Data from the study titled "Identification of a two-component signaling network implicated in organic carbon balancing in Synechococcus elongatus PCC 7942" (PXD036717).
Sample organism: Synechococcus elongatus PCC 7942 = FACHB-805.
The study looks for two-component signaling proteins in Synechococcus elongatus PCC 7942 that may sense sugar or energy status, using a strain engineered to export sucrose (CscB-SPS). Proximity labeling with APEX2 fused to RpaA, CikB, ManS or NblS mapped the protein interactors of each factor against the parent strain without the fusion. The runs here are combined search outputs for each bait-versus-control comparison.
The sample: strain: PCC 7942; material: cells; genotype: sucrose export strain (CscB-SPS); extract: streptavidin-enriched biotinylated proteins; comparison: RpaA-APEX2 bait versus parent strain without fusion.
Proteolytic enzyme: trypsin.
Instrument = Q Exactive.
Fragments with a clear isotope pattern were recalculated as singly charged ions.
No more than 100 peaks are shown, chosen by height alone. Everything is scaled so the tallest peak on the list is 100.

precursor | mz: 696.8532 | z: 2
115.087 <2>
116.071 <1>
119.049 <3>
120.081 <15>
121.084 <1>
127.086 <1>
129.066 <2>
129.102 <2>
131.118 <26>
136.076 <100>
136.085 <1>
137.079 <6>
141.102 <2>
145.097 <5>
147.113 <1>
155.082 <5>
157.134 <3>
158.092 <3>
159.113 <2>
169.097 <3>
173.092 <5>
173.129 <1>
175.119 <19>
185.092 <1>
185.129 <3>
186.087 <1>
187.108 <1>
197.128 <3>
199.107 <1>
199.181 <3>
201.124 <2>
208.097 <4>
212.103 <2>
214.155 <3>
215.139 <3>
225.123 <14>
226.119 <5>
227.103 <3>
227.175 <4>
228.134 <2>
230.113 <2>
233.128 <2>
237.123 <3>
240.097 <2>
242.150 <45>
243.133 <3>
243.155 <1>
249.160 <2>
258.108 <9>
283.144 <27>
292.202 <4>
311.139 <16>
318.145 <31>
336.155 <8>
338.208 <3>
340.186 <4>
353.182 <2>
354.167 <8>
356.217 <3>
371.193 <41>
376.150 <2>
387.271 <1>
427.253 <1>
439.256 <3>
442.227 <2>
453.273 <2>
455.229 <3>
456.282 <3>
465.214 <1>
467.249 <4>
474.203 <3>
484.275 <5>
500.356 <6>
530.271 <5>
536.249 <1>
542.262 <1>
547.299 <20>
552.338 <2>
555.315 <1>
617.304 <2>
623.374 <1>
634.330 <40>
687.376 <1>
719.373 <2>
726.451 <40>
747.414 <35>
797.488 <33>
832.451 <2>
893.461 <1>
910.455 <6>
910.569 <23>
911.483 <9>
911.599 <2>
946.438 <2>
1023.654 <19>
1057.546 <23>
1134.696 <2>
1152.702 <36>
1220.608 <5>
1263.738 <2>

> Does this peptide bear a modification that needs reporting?
No, none to report.

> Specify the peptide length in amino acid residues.
The peptide is 11 residues long.

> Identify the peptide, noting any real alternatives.
- ATYFYLSPQFR: high, 99%

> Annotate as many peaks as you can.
[(175.119, "y1"), (547.299, "y4"), (634.330, "y5"), (747.414, "y6"), (1057.546, "y8"), (1220.608, "y9"), (173.092, "b2"), (336.155, "b3"), (158.092, "y1-NH3"), (530.271, "y4-NH3"), (617.304, "y5-NH3"), (155.082, "b2-H2O"), (318.145, "b3-H2O"), (465.214, "b4-H2O"), (145.097, "a2"), (474.203, "internal YFY"), (120.081, "imm. F"), (136.076, "imm. Y"), (121.084, "imm. F 13C"), (137.079, "imm. Y 13C")]

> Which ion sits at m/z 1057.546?
m/z: 1057.546 | Ion: y8 | Description: the last 8 residues (FYLSPQFR), charge 1+

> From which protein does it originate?
FHA domain containing protein (Synpcc7942_0565, Q31QS2), residues 188 to 198.

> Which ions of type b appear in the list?
b2 and b3.

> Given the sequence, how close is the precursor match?
The deviation from the calculated m/z of 696.8510 is +3.2 ppm.